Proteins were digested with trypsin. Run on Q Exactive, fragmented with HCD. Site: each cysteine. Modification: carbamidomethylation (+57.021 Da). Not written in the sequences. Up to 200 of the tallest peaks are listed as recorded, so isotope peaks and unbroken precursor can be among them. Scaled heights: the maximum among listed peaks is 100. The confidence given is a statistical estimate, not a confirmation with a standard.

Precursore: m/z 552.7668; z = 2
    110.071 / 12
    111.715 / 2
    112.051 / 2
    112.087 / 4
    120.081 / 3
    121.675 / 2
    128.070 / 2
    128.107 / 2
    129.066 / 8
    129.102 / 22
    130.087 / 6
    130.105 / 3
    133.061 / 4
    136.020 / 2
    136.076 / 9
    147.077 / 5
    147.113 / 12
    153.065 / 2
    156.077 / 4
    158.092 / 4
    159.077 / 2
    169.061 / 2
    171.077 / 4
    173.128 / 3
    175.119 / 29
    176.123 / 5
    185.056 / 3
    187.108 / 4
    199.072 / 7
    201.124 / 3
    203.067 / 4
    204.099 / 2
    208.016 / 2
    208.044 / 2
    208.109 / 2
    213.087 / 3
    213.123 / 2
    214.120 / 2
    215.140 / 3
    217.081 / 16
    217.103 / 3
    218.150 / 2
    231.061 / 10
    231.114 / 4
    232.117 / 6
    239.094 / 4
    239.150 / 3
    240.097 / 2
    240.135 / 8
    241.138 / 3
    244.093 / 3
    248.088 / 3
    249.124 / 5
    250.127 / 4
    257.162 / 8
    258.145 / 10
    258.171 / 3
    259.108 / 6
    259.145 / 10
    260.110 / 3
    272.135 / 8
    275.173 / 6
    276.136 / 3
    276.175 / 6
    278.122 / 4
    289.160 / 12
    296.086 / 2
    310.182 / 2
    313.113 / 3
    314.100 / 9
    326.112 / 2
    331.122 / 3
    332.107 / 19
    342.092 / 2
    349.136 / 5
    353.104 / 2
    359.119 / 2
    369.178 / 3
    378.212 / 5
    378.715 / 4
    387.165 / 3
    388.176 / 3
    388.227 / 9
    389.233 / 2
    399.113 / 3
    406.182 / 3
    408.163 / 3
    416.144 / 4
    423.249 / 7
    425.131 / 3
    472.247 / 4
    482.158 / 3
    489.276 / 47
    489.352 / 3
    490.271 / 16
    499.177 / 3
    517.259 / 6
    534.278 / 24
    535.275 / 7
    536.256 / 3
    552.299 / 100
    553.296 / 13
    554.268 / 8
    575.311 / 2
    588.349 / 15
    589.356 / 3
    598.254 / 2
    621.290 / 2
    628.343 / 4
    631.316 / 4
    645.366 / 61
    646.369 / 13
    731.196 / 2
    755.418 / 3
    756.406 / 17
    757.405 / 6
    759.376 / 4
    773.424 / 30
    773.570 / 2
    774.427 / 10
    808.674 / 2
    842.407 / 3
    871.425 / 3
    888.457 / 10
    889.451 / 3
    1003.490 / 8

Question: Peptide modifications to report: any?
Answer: Yes. The peptide carries the following: deamidation on N2.

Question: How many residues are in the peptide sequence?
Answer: Residue count: 10.

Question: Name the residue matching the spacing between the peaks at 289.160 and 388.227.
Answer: The spacing of 99.067 matches valine (V), whose residue mass is 99.068.

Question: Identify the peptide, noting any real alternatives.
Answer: TN[+0.9840]DQGVTVNR
Confidence: 0.99
Close rivals: none found

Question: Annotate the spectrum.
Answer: 112.09 = imm. R-NH3 | 158.09 = y1-NH3 | 173.13 = int. VT-CO | 175.12 = y1 | 176.12 = y1 iso1 | 199.07 = b2-H2O | 201.12 = int. VT | 203.07 = int. N[+0.9840]D-CO | 214.12 = int. VN | 217.08 = b2 | 231.06 = int. N[+0.9840]D | 240.14 = int. GVT-H2O | 241.14 = int. GVT-H2O iso1 | 244.09 = int. DQ | 258.15 = int. GVT | 272.14 = y2-NH3 | 289.16 = y2 | 314.10 = b3-H2O | 332.11 = b3 | 359.12 = int. N[+0.9840]DQ | 378.21 = y7-H2O(2+) | 378.72 = y7-H2O(2+) iso1 | 388.23 = y3 | 389.23 = y3 iso1 | 472.25 = y4-NH3 | 489.28 = y4 | 499.18 = b5-H2O | 588.35 = y5 | 589.36 = y5 iso1 | 598.25 = b6-H2O | 628.34 = y6-NH3 | 645.37 = y6 | 646.37 = y6 iso1 | 755.42 = y7-H2O | 756.41 = y7-NH3 | 757.41 = y7-NH3 iso1 | 773.42 = y7 | 774.43 = y7 iso1 | 871.43 = y8-NH3 | 888.46 = y8 | 1003.49 = y9